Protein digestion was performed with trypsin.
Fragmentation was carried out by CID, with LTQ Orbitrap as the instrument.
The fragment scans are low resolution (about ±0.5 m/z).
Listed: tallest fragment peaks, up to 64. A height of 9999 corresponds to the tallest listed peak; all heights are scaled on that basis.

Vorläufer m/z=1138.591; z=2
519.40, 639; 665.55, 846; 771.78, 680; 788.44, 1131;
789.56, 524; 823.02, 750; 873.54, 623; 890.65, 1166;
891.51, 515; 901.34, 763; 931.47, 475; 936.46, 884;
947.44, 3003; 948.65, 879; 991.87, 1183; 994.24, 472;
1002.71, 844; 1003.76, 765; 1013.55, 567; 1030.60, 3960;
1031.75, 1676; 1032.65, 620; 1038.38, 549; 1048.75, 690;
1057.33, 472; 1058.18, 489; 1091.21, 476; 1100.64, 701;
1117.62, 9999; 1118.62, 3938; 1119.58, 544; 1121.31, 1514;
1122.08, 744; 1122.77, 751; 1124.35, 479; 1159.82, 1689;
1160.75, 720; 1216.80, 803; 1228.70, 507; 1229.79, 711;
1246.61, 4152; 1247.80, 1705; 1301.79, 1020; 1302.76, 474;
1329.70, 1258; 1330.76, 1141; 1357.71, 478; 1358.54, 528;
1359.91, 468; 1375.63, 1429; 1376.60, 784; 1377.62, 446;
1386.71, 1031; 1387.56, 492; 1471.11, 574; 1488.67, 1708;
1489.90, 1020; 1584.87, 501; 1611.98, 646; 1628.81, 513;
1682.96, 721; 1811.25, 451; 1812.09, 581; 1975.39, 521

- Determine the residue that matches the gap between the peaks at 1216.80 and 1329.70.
  Gap 112.90: leucine or isoleucine (L/I), residue mass 113.08.

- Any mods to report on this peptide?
  Modifications to report: none.

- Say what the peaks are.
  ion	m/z
y8	890.65
y9	947.44
y11	1117.62
y12	1246.61
y13	1375.63
y14	1488.67
y15 2+	823.02
y17 2+	936.46
b4	519.40
b6	788.44
b8	1030.60
b10	1216.80
b11	1329.70
b11 2+	665.55
b12	1386.71
b14	1611.98
b15	1682.96
y11-NH3	1100.64
y12-H2O	1228.70
y13-H2O	1357.71
y13-NH3	1358.54
b8-NH3	1013.55
a7	873.54
a8	1002.71
a11	1301.79
b6 isotope	789.56
y8 isotope	891.51
b8 isotope	1031.75
y11 isotope	1118.62
y12 isotope	1247.80
b11 isotope	1330.76
y13 isotope	1376.60
b12 isotope	1387.56

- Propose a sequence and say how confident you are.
  YNQLIRIEEGLGPQAQYAGR, strong, 90%

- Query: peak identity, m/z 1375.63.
  The identity of the m/z 1375.63 peak is y13: the last 13 residues (EEGLGPQAQYAGR), charge 1+.

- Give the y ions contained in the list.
  y8, y9, y11, y12, y13, y14, y15 and y17.

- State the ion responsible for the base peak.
  Identity of m/z 1117.62: y11 - the last 11 residues (GLGPQAQYAGR), charge 1+.